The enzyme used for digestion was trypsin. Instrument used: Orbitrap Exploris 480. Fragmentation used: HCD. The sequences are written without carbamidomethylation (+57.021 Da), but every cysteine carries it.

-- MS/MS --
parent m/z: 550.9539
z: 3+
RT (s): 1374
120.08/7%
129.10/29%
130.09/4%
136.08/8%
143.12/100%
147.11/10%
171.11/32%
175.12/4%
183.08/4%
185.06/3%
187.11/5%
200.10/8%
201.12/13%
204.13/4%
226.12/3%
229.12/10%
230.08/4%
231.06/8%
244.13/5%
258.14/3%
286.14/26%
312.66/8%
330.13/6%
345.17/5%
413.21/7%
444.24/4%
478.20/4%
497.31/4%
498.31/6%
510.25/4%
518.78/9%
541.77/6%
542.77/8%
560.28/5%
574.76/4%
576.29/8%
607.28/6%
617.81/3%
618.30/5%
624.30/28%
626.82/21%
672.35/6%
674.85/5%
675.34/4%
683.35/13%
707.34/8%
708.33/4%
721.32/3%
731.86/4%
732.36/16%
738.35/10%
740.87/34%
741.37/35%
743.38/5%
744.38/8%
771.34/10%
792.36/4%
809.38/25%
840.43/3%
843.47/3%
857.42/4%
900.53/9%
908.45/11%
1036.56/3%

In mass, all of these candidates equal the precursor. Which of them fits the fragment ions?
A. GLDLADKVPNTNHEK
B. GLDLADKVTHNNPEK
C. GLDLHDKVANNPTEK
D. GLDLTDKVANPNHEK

The answer is GLDLTDKVANPNHEK, option D. b and y ions with a match: 7 for A, 9 for B, 6 for C and 16 for D.

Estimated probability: 99%
Ions assigned: 143.12: a2, 741.37: y13^2 iso1, 740.87: y13^2, 171.11: b2, 129.10: y1-18, 624.30: y5, 286.14: b3, 809.38: y7, 626.82: y11^2, 732.36: y13-17^2, 683.35: y12^2, 201.12: internal-LD-28, 908.45: y8, 738.35: y6, 229.12: internal-LD, 147.11: y1, 518.78: y9^2, 576.29: y10^2, 312.66: y5^2, 413.21: y3, 607.28: y5-17, 743.38: b7, 345.17: internal-TDK, 244.13: internal-DK, 674.85: y12-17^2, 618.30: y11-17^2, 130.09: y1-17, 792.36: y7-17, 478.20: internal-PNHE, 731.86: y13-18^2, 444.24: internal-TDKV, 617.81: y11-18^2, 1036.56: y9, 258.14: a3, 721.32: y6-17